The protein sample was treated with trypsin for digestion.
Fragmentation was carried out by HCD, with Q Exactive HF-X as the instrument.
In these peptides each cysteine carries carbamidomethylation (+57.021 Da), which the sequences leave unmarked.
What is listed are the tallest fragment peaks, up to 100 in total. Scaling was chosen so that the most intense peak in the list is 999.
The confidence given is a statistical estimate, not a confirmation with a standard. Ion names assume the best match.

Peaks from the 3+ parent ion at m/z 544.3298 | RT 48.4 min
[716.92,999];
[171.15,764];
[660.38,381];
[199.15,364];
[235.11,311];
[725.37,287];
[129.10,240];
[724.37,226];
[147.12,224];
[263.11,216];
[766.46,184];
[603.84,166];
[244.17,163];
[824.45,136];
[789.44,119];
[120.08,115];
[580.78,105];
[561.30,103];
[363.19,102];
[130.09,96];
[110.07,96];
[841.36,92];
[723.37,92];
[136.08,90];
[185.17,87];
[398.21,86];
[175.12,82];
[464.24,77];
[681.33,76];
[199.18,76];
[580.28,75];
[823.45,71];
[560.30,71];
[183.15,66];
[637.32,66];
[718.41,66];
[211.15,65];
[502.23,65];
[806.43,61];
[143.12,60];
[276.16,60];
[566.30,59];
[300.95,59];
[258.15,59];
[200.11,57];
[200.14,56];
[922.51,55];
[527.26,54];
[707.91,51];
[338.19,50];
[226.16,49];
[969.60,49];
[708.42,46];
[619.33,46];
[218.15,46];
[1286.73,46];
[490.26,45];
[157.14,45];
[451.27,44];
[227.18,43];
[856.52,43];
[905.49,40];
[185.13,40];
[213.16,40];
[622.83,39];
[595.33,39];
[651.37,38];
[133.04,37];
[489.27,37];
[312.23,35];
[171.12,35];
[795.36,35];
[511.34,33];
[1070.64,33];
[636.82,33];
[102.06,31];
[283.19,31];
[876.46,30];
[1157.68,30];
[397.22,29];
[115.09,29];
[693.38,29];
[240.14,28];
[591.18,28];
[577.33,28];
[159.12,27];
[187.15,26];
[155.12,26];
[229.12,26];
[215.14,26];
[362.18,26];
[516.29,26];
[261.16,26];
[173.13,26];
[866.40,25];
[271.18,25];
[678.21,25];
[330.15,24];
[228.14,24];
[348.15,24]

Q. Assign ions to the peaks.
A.
| m/z | ion |
|---|---|
| 147.12 | y1+ |
| 276.16 | y2+ |
| 363.19 | y3+ |
| 464.24 | y4+ |
| 577.33 | y5+ |
| 922.51 | y8+ |
| 603.84 | y10++ |
| 660.38 | y11++ |
| 716.92 | y12++ |
| 766.46 | y13++ |
| 199.15 | b2+ |
| 312.23 | b3+ |
| 129.10 | y1-H2O+ |
| 130.09 | y1-NH3+ |
| 258.15 | y2-H2O+ |
| 560.30 | y5-NH3+ |
| 595.33 | y10-NH3++ |
| 651.37 | y11-H2O++ |
| 707.91 | y12-H2O++ |
| 171.15 | a2+ |
| 185.17 | int(VI-CO) |
| 187.15 | int(LT-CO) |
| 213.16 | int(VI) |
| 215.14 | int(LT) |
| 227.18 | int(IL) |
| 511.34 | int(ILQR) |
| 102.06 | E immonium |
| 120.08 | F immonium |

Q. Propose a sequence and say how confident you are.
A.
1. VVILQRPTFLTSEK (prob. 99%)

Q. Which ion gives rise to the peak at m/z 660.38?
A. m/z 660.38, ion y11++, the last 11 residues (LQRPTFLTSEK), charge 2+.

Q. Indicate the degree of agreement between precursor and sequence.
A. The calculated m/z equals 544.3224; accordingly, the error equals +13.6 ppm.